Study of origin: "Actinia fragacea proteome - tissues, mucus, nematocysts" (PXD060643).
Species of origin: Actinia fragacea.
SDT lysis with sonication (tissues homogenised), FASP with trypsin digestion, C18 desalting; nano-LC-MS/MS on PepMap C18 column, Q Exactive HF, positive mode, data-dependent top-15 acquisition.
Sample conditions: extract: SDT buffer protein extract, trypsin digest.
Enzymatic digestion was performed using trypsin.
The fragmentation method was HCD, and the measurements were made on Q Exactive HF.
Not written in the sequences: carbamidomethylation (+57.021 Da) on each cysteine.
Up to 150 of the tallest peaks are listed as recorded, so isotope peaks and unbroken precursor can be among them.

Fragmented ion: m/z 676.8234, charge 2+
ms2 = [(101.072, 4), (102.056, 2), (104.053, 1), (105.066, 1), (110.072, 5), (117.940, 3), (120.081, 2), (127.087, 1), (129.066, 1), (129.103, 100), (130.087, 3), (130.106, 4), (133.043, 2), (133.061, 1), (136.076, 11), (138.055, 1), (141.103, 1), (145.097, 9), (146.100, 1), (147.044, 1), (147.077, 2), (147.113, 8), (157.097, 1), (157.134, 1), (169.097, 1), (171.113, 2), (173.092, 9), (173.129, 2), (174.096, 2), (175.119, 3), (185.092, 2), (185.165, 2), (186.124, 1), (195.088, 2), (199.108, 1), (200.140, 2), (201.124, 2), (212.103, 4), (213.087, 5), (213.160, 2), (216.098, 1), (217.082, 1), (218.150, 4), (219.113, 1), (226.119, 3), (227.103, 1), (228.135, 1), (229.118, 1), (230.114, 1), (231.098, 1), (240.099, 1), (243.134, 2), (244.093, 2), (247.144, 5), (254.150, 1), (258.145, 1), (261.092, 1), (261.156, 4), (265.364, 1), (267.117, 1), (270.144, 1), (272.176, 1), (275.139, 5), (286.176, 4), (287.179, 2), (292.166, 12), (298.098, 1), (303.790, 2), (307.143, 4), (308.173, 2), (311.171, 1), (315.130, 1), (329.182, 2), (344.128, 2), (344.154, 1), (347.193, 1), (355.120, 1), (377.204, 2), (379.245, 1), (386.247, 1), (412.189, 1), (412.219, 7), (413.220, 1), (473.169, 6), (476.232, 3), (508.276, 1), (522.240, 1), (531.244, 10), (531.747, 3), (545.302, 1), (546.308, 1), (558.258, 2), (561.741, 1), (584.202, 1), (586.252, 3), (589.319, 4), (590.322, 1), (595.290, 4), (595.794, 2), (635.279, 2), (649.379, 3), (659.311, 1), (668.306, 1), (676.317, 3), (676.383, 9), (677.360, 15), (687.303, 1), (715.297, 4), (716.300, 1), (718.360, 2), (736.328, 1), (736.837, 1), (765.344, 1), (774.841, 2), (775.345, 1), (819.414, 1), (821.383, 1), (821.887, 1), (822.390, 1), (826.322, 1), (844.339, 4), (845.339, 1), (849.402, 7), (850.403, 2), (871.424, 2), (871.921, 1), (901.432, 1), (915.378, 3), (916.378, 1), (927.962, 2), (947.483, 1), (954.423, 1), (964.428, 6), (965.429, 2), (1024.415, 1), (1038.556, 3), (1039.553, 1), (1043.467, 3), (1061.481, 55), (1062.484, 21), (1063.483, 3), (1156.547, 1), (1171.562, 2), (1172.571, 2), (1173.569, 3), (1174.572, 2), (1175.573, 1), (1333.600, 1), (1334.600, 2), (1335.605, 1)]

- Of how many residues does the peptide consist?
  The peptide has 11 residues.

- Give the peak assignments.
  m/z 102.06: imm(E)
m/z 104.05: imm(M)
m/z 129.10: y1-H2O
m/z 130.09: y1-NH3
m/z 130.11: y1-H2O iso1
m/z 136.08: imm(Y)
m/z 147.11: y1
m/z 200.14: y2-H2O
m/z 201.12: y2-NH3
m/z 218.15: y2
m/z 275.14: b2-NH3
m/z 292.17: b2
m/z 329.18: y3-H2O
m/z 344.13: internal-PDM
m/z 347.19: y3
m/z 473.17: internal-PDME
m/z 476.23: y4
m/z 522.24: y9-H2O^2
m/z 531.24: y9^2
m/z 531.75: y9^2 iso1
m/z 586.25: internal-PDMEL
m/z 589.32: y5
m/z 590.32: y5 iso1
m/z 595.29: y10^2
m/z 595.79: y10^2 iso1
m/z 635.28: b5
m/z 668.31: precursor-NH3^2
m/z 715.30: internal-PDMELE
m/z 716.30: internal-PDMELE iso1
m/z 718.36: y6
m/z 849.40: y7
m/z 850.40: y7 iso1
m/z 964.43: y8
m/z 965.43: y8 iso1
m/z 1043.47: y9-H2O
m/z 1061.48: y9
m/z 1062.48: y9 iso1
m/z 1063.48: y9 iso2
m/z 1171.56: y10-H2O
m/z 1172.57: y10-H2O iso1
m/z 1173.57: y10-H2O iso2
m/z 1174.57: y10-H2O iso3

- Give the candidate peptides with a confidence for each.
  #1 YKPDMELEEAK, 0.99

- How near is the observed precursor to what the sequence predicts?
  The theoretical value, m/z 676.8238, yields a relative error of -0.5 ppm.

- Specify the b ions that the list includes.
  b2 and b5.

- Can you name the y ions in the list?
  y1, y2, y3, y4, y5, y6, y7, y8, y9 and y10.

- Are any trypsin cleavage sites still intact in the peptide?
  There are none.